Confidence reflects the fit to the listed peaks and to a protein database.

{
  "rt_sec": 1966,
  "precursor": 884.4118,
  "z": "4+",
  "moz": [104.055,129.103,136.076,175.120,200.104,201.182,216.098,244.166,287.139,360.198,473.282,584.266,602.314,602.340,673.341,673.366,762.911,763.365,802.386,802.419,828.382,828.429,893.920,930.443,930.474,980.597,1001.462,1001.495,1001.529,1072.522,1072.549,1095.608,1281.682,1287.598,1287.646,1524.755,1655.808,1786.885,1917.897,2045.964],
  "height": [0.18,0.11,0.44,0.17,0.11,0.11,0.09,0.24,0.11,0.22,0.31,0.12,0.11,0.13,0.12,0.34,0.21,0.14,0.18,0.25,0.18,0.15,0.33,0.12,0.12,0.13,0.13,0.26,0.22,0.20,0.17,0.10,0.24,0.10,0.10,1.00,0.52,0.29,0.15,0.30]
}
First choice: (itraq8)-K(itraq8)QDDADQDMMMAGMASQAAQEAEINAR
Certainty: almost certain, 99%
Modified residues: an iTRAQ 8-plex tag on the N-terminus and an iTRAQ 8-plex tag on K1
Calculated monoisotopic mass: 3533.6468 Da
Matched intensity: 65%
Backbone bonds with an ion: 18 of 26
Protein: Laminin subunit gamma 1 (LAMC1, A0ABI7WDT1)
Neutral mass: 3533.618 Da
Residues whose order the peaks leave open: K1-D3, A5-D6, Q7-D8, A12-G13, M14-A15, S16-Q17, N25-A26
Explained peaks:
1524.755 b8
1655.808 b9
673.366 y6
893.920 b10++
473.282 y4
2045.964 b13
1786.885 b10
1001.495 y9
802.419 y7
1281.682 b6
360.198 y3
104.055 imm(M)
175.120 y1
1072.549 y10
1917.897 b11
980.597 b3
930.474 y8
200.104 int. QA
602.314 y5
1287.646 y12
1095.608 b4
216.098 int. SQ

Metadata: The origin of the sample is Felis catus. Experimental condition: time: 7 days post-infection. Proteins were proteolysed with trypsin. The mass spectrometer was TripleTOF 5600.